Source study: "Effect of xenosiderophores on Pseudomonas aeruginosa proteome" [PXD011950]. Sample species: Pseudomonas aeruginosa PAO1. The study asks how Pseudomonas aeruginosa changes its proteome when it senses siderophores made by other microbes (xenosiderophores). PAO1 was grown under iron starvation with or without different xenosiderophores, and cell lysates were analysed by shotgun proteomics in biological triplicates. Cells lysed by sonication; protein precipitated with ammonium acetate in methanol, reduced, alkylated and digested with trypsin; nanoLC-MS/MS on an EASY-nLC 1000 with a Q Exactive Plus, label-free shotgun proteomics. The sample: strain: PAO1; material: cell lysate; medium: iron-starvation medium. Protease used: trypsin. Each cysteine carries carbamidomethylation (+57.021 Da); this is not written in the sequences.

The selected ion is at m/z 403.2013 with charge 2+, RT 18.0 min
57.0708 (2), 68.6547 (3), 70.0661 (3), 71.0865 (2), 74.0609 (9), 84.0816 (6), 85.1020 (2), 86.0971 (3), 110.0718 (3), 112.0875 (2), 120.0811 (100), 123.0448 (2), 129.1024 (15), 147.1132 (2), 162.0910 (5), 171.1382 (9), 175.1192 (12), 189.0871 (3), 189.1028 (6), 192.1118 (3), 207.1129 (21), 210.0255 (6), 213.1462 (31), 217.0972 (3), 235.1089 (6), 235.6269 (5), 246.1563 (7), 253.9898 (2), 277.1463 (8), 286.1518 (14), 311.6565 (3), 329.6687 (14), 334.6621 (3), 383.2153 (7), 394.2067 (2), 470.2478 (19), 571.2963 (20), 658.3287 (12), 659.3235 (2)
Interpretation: FSTSHAR (99%)
Molecular formula: C34H52N12O11; Calculated mass: 804.3879 Da; Error: +0.2 ppm; Explained intensity: 70%; Neutral mass: 804.388 Da; Order not fixed by the main ion series: none
Assigned peaks:
57.0708 2 ?
68.6547 3 ?
70.0661 3 ?
71.0865 2 ?
74.0609 9 imm(T)
84.0816 6 ?
85.1020 2 ?
86.0971 3 ?
110.0718 3 imm(H)
112.0875 2 imm(R-NH3)
120.0811 100 imm(F)
123.0448 2 ?
129.1024 15 ?
147.1132 2 ?
162.0910 5 ?
171.1382 9 ?
175.1192 12 y1
189.0871 3 int ST
189.1028 6 ?
192.1118 3 ?
207.1129 21 a2
210.0255 6 ?
213.1462 31 ?
217.0972 3 b2-H2O
235.1089 6 b2
235.6269 5 y4^2
246.1563 7 y2
253.9898 2 ?
277.1463 8 y5-H2O^2
286.1518 14 y5^2
311.6565 3 ?
329.6687 14 y6^2
334.6621 3 ?
383.2153 7 y3
394.2067 2 ?
470.2478 19 y4
571.2963 20 y5
658.3287 12 y6
659.3235 2 ?